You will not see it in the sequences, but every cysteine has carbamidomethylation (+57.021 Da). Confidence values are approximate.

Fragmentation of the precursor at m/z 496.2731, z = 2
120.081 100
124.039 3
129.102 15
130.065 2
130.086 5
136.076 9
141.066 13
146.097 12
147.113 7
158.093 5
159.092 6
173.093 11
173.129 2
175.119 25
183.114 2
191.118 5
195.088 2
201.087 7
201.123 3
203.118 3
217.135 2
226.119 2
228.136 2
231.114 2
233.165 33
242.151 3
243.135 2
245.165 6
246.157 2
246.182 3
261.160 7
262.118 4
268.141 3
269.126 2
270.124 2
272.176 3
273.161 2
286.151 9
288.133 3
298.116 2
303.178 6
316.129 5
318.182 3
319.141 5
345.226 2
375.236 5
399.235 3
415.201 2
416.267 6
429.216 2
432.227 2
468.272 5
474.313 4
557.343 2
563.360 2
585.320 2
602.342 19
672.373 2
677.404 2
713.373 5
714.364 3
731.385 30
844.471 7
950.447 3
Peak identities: 175.12 y1 +R, 303.18 y2 +Q, 416.27 y3 +I, 602.34 y4 +W, 731.39 y5 +E, 844.47 y6 +L, 261.16 b2 +FL, 158.09 y1-NH3, 286.15 y2-NH3, 399.24 y3-NH3, 585.32 y4-NH3, 713.37 y5-H2O, 714.36 y5-NH3, 233.17 a2, 242.15 internal IQ, 243.14 internal LE, 288.13 internal EW-CO, 316.13 internal EW, 429.22 internal LEW, 120.08 F immonium, 159.09 W immonium
Interpretation: FLEWIQR
Confidence: very strong, 99%
Runners-up: n/a
Molecular formula: C48H70N12O11 | Calculated mass: 990.5287 Da | Precursor error: +3.0 ppm | Cleavages seen: 6 of 6 | Protein: Glycosyl hydrolase, family 57 (TDE_1395, Q73MW1) | Position in protein: 57-63 | Order not fixed by the main ion series: none

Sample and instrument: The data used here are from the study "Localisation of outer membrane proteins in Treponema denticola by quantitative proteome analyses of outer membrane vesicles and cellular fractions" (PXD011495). This sample is of Treponema denticola ATCC 35405 origin. Recorded for this sample: strain: ATCC 35405. The peptides result from digestion with trypsin. Peptides were fragmented with HCD and the spectra were recorded on Q Exactive.